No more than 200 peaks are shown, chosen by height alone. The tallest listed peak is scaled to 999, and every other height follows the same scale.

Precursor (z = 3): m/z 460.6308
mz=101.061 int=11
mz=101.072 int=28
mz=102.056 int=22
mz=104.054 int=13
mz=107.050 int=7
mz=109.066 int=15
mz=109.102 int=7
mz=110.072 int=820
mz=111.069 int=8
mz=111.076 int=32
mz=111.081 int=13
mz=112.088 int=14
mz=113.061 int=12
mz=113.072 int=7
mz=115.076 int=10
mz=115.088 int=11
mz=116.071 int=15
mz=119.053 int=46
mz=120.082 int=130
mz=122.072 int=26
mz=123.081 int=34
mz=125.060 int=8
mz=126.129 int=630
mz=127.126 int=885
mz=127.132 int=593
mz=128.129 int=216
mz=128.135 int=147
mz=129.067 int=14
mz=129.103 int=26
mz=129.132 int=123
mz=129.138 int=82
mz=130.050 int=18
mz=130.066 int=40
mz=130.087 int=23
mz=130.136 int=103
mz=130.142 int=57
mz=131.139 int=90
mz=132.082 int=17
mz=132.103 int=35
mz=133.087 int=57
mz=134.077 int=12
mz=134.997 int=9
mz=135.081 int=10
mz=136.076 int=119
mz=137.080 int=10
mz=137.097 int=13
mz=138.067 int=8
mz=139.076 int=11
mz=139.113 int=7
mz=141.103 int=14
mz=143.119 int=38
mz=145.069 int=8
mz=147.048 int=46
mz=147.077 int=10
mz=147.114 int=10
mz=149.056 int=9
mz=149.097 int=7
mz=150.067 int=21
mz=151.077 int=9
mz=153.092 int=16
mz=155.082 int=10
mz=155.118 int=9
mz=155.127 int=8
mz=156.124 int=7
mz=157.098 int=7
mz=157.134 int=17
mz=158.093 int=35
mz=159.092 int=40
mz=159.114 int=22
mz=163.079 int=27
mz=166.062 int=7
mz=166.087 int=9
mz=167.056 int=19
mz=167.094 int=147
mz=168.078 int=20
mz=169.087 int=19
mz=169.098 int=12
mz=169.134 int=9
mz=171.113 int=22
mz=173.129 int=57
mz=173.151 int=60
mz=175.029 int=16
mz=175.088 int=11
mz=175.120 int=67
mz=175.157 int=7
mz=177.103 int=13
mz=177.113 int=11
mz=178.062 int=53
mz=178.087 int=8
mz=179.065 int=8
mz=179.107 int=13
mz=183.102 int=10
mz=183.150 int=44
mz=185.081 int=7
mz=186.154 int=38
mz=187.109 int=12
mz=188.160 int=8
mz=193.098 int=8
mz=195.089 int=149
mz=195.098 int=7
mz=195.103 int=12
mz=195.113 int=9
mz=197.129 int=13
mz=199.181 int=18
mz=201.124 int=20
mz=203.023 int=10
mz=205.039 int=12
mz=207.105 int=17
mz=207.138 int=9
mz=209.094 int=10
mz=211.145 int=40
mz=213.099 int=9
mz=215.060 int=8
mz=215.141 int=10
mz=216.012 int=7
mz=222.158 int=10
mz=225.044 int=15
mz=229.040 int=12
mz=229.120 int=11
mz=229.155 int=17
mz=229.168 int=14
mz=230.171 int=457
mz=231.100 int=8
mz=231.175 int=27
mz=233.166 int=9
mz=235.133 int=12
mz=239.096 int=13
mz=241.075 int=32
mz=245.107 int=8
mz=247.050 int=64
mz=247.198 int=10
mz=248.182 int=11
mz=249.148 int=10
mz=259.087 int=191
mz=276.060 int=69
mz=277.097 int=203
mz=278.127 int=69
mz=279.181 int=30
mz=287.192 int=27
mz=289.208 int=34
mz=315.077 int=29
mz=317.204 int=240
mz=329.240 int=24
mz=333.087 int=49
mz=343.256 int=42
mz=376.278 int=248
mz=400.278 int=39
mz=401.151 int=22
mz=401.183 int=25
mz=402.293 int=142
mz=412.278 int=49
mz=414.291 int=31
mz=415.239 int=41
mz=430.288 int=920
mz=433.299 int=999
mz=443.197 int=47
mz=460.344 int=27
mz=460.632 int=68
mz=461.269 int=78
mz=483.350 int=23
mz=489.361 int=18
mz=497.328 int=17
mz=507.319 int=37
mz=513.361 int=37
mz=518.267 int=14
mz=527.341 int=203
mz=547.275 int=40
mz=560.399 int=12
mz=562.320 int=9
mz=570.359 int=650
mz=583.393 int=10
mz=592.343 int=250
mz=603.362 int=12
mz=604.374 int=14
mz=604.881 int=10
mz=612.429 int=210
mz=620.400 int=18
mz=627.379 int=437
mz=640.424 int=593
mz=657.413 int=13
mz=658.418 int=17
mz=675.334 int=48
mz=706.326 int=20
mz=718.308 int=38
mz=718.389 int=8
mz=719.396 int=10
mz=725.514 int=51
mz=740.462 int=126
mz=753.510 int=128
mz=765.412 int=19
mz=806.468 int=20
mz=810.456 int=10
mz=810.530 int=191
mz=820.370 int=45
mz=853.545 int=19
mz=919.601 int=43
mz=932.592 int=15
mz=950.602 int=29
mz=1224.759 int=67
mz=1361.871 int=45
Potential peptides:
  [TMT6plex]-SLPLLGHGK[TMT6plex], probability 0.99
Mods: a TMT 6/10/11-plex tag on the N-terminus and a TMT 6/10/11-plex tag on K9
Formula: C58[13C]8H112N14[15N]2O15
Calculated monoisotopic mass: 1378.8702 Da
Error: +0.3 ppm
Explained intensity: 71%
Backbone bonds with an ion: 8 of 8
Source protein: Phosphoribosylaminoimidazole-succinocarboxamide synthase (purC, Q0KE53)
Protein's organism: Cupriavidus necator
Stretches of unproven order: none
Interpreted peaks: 110.072 imm H, 111.076 imm H 13C, 126.129 tag reporter, 127.126 tag reporter, 127.132 tag reporter, 128.129 tag reporter, 128.135 tag reporter, 129.132 tag reporter, 129.138 tag reporter, 130.136 tag reporter, 130.142 tag reporter, 131.139 tag reporter, 143.119 LG-CO internal, 167.094 GH-CO internal, 171.113 LG internal, 183.150 LP-CO internal, 195.089 GH internal, 211.145 LP internal, 230.171 tag ion, 231.175 tag ion 13C, 289.208 a(1), 317.204 b(1), 376.278 y(1), 402.293 a(2), 412.278 b(2)-H2O, 430.288 b(2), 433.299 y(2), 460.632 prec³⁺, 527.341 b(3), 570.359 y(3), 612.429 a(4), 627.379 y(4), 640.424 b(4), 725.514 a(5), 740.462 y(5), 753.510 b(5), 810.530 b(6), 853.545 y(6), 950.602 y(7)

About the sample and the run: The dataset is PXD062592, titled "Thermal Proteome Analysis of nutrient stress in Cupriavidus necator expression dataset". Organism of origin: Cupriavidus necator H16. Digestion protease: trypsin. Acquisition instrument: Q Exactive. Fragment peaks have been charge-reduced to 1+ wherever their charge could be determined.